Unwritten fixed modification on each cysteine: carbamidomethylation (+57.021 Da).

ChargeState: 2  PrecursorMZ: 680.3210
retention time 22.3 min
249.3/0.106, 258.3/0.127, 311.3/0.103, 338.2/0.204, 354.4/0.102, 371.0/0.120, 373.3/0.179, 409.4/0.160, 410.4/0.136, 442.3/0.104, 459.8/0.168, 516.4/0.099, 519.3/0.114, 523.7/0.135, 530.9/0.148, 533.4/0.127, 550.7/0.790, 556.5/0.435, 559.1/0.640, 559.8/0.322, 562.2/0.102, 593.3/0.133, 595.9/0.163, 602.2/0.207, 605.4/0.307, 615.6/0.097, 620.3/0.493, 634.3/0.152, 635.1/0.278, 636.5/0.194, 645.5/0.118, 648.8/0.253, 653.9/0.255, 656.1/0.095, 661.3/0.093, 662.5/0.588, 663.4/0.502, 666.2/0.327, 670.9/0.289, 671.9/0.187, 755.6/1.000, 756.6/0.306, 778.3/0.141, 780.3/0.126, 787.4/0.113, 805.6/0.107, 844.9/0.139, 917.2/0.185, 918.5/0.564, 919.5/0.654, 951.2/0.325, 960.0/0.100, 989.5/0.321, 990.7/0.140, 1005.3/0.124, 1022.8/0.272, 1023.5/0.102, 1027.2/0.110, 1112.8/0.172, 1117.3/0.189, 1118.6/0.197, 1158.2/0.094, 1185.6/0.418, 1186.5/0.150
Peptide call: LEQAYAQM[Oxidation]AYR (99%)
Elemental formula: C59H90N16O19S; Theoretical neutral mass: 1358.6289 Da; Precursor error: -1.1 ppm; Share of listed intensity explained: 24%; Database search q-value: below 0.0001; Observed mass: 1358.627 Da; Stretches of unproven order: L1-Q3, A6-A9
Interpreted peaks:
338.2,y2
442.3,b4
459.8,y7++
605.4,b5
755.6,y6
756.6,y6 isotope
787.4,b7-NH3
918.5,y7
989.5,y8
1185.6,b10
1186.5,b10 isotope

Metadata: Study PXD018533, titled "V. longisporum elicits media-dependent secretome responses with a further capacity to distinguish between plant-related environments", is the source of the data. Sample source (organism): Verticillium longisporum. The sample: strain: Vl43; material: culture supernatant (exoproteome); medium: simulated xylem medium; time: 4 days in test medium after 4 days pre-culture. The sample was digested using trypsin. Mass spectrometer LTQ Orbitrap Velos, fragmentation CID. Expect fragment mass errors of up to 0.5 m/z.